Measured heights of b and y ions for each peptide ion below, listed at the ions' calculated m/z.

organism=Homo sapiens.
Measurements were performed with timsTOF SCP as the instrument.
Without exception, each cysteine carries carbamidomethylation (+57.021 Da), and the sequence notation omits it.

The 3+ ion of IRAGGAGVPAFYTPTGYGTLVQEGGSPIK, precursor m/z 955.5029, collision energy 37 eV
- 580.814: 100 b12++
- 919.465: 97 b19++
- 270.192: 94 b2
- 840.431: 90 b17++
- 631.338: 89 b13++
- 850.489: 88 b10
- 1359.698: 88 b28++
- 815.426: 83 y8
- 564.817: 82 y11++
- 425.748: 76 b10++
- 357.250: 75 y3
- 934.475: 73 y18++
- 914.494: 69 y9
- 802.420: 68 y16++
- 687.367: 67 y7
- 758.899: 67 b16++
- 558.325: 62 y6
- 730.388: 60 b15++
- 682.399: 52 b8
- 501.303: 49 y5
- 997.558: 43 b11
- 1261.669: 38 b13
- 779.452: 27 b9
- 1170.099: 8 y23++

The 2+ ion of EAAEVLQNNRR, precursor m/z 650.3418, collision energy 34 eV
- 500.235: 100 b5
- 272.124: 51 b3
- 445.263: 38 y3
- 401.167: 33 b4
- 687.365: 31 y5
- 331.220: 27 y2
- 899.517: 24 y7
- 800.449: 22 y6
- 613.319: 11 b6

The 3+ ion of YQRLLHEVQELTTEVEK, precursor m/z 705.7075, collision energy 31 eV
- 721.362: 100 y12++
- 706.362: 96 y6
- 520.288: 88 b8++
- 584.317: 84 b9++
- 292.129: 74 b2
- 470.754: 73 b7++
- 561.314: 65 b4
- 406.232: 65 b6++
- 985.005: 65 b16++
- 538.777: 64 y9++
- 1175.615: 63 y10
- 504.266: 61 y4
- 819.446: 56 y7
- 948.488: 52 y8
- 674.398: 39 b5
- 648.838: 32 b10++
- 811.457: 30 b6

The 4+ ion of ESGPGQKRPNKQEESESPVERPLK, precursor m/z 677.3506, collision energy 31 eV
- 826.903: 100 b15++
- 741.462: 86 y6
- 419.761: 82 y7++
- 925.547: 82 y8
- 463.277: 72 y8++
- 838.515: 71 y7
- 642.393: 68 y5
- 684.331: 49 b7

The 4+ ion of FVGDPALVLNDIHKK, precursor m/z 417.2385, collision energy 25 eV
- 540.332: 100 y9++
- 516.245: 84 b5
- 412.267: 80 y3
- 587.282: 78 b6
- 483.790: 66 y8++
- 419.193: 63 b4
- 434.256: 61 y7++
- 867.505: 58 y7
- 640.378: 51 y5
- 966.573: 46 y8
- 525.351: 45 y4
- 754.421: 33 y6

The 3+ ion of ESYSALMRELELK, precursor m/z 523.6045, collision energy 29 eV
- 551.818: 100 y9++
- 516.299: 73 y8++
- 720.382: 71 y12++
- 595.334: 56 y10++
- 676.866: 56 y11++
- 787.467: 36 y6
- 631.366: 25 y5
- 260.197: 24 y2
- 918.508: 22 y7
- 459.758: 11 y7++

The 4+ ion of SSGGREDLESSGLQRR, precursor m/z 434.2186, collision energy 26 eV
- 580.805: 100 y10++
- 401.688: 97 b8++
- 466.749: 94 y8++
- 358.712: 92 y6++
- 402.228: 91 y7++
- 523.291: 85 y9++
- 572.363: 77 y4
- 689.285: 61 b7
- 629.384: 41 y5
- 638.294: 38 b13++
- 645.326: 33 y11++
- 931.412: 16 b9

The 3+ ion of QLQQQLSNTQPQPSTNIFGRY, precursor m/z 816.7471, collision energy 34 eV
- 640.325: 100 y11++
- 1054.532: 56 y9
- 704.354: 47 y12++
- 395.204: 46 y3
- 370.208: 43 b3
- 385.203: 41 y6++
- 527.769: 40 y9++
- 498.267: 40 b4
- 940.485: 37 b8
- 626.326: 35 b5
- 1041.532: 35 b9
- 1279.643: 34 y11
- 1169.591: 33 b10
- 542.272: 30 y4
- 655.356: 28 y5
- 769.399: 27 y6
- 826.442: 27 b7
- 811.900: 26 y14++
- 957.479: 26 y8
- 739.410: 25 b6

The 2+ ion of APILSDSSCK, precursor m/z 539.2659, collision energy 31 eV
- 796.351: 100 y7
- 683.266: 72 y6
- 909.435: 21 y8
- 481.208: 16 y4
- 596.234: 12 y5
- 307.143: 10 y2
- 282.181: 8 b3
- 394.175: 6 y3
- 482.297: 3 b5
- 1006.487: 3 y9
- 597.324: 3 b6
- 395.265: 2 b4
- 684.356: 1 b7
- 931.419: 1 b9
- 771.388: 1 b8